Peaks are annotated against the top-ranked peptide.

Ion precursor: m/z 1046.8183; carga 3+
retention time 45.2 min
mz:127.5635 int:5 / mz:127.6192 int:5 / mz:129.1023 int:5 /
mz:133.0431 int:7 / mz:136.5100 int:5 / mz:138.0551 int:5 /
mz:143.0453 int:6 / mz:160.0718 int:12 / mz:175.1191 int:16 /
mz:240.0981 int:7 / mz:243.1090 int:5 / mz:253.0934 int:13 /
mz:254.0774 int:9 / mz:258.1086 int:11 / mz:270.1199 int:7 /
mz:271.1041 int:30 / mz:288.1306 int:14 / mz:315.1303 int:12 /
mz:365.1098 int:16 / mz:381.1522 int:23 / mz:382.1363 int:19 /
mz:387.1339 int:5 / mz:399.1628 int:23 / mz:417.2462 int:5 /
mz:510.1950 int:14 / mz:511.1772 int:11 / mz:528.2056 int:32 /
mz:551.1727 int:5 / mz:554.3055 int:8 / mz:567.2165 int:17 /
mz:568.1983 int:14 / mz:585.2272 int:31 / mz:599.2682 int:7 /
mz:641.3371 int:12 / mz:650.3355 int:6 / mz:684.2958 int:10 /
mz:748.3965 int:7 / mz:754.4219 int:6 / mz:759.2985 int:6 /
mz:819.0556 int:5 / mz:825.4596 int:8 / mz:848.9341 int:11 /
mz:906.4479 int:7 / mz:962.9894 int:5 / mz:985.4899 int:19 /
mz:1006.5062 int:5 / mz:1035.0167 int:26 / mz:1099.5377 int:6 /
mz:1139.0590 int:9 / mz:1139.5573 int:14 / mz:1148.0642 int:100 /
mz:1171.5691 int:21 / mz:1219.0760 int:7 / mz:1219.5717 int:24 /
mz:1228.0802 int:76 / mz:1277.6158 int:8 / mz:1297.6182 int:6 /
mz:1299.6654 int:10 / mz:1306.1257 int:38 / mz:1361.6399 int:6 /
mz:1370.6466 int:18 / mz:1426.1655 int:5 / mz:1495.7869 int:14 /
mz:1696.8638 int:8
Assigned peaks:
y1+	175.1191
y3+	417.2462
y4+	554.3055
y5+	641.3371
y6+	754.4219
y7+	825.4596
y8+	985.4899
y9+	1171.5691
y10+	1299.6654
y10++	650.3355
y12+	1495.7869
y12++	748.3965
y14+	1696.8638
y14++	848.9341
y15++	906.4479
y16++	962.9894
y17++	1006.5062
y18++	1035.0167
y19++	1099.5377
y20++	1148.0642
y21++	1228.0802
y22++	1277.6158
y23++	1306.1257
y24++	1370.6466
b1+	143.0453
b2+	271.1041
b3+	399.1628
b4+	528.2056
b5+	585.2272
b6+	684.2958
y20-H2O++	1139.0590
y20-NH3++	1139.5573
y21-H2O++	1219.0760
y21-NH3++	1219.5717
y23-NH3++	1297.6182
y24-H2O++	1361.6399
y25-NH3++	1426.1655
b2-H2O+	253.0934
b2-NH3+	254.0774
b3-H2O+	381.1522
b3-NH3+	382.1363
b4-H2O+	510.1950
b4-NH3+	511.1772
b5-H2O+	567.2165
b5-NH3+	568.1983
a2+	243.1090
int(QE-H2O)	240.0981
int(QE)	258.1086
int(QEG)	315.1303
int(C(cam)PE)	387.1339
int(PEGSID)	599.2682
imm. C(cam)	133.0431
Possible peptides: {"(fo)-NQQEGVC(cam)PEGSIDNSPVKWC(cam)ALSHLER": "more likely than not, 80%", "anything else": "less likely, 20%"}

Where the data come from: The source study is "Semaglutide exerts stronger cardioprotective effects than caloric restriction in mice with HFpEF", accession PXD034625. Taxon: Mus musculus. Proteins from plasma digested with trypsin, peptides fractionated offline (Dionex Ultimate 3000), separated by Easy-nLC 1200 and measured on Orbitrap Exploris 480 or Q Exactive HF; DDA library runs, DIA for samples. Recorded for this sample: material: blood plasma. Digestion protease: trypsin. Spectra were acquired by HCD fragmentation.